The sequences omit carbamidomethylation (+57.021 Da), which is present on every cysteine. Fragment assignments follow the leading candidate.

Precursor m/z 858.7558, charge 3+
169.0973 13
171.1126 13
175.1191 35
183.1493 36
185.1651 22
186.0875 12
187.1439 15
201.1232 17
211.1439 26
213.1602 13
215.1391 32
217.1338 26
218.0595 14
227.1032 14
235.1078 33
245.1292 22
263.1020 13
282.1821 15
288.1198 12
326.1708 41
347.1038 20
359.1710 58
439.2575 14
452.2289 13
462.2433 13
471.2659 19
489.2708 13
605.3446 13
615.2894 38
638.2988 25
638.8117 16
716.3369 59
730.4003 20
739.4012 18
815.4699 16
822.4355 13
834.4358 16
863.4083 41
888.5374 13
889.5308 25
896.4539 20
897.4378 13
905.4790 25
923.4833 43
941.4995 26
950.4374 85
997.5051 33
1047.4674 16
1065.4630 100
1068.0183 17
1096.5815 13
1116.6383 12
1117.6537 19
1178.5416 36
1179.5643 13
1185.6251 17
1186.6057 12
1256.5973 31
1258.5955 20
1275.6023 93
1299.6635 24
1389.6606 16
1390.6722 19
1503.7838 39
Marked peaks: 175.1191: y1 +R; 452.2289: y3 +NY; 615.2894: y4 +Y; 716.3369: y5 +T; 863.4083: y6 +F; 950.4374: y7 +S; 1065.4630: y8 +D; 1178.5416: y9 +L; 1275.6023: y10 +P; 638.2988: y10++; 1389.6606: y11 +N; 169.0973: b2 +AP; 282.1821: b3 +I; 739.4012: b7; 941.4995: b9 +TT; 1185.6251: b11 +PF; 1299.6635: b12 +N; 1047.4674: y8-H2O; 822.4355: b8-H2O; 923.4833: b9-H2O; 183.1493: internal-PI-CO; 211.1439: internal-PI; 217.1338: internal-PF-CO; 235.1078: internal-SF; 245.1292: internal-PF; 326.1708: internal-PLD; 359.1710: internal-PFN; 439.2575: internal-PIID; 1390.6722: y11 13C
Assignment: APIIDQTTTPFNPLDSFTYNYR
Match probability: 99%
Mods: none | Calculated monoisotopic mass: 2573.2438 Da | Mass error: +0.7 ppm | Share of listed intensity explained: 61% | Bonds covered: 14 of 21 | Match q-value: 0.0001 | From protein: Flagellar hook protein FlgE (flgE, O67711) | Protein positions: 179-200 | Taxon: Aquifex aeolicus | Neutral mass: 2573.246 Da

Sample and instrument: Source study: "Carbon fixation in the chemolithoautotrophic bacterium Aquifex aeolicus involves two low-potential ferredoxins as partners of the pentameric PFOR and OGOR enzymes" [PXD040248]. The sample analysed here came from Aquifex aeolicus. Experimental condition: strain: VF5; material: cells; medium: SME mineral medium with thiosulfate under H2/CO2; time: late exponential phase; extract: total protein extract (5% SDS), S-Trap digestion. Protein cleavage by trypsin. Spectra from Q Exactive, fragmentation method HCD.